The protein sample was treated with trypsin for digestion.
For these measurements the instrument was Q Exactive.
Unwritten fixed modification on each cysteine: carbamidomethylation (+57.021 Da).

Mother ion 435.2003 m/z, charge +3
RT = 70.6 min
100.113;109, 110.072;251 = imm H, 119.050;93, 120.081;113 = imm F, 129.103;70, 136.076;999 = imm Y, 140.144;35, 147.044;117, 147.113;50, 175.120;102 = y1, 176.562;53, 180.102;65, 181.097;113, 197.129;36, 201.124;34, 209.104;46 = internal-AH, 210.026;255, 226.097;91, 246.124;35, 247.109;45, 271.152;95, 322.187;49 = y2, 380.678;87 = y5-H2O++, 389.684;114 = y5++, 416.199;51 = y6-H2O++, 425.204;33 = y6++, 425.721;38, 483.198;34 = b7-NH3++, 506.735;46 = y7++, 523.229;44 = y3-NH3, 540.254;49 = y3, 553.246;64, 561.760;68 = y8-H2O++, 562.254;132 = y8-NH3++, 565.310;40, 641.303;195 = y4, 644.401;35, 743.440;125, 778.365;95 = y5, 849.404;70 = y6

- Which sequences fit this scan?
  YQYAHTW(diox)FR
Estimated confidence: probable

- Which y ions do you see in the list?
  y1, y2, y3, y4, y5, y6 and y7.

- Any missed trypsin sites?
  No site was missed.

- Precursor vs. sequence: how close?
  m/z calculated: 435.2000. Resulting error: +0.7 ppm.

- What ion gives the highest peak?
  m/z 136.076 is identified as imm Y, representing the immonium ion of tyrosine.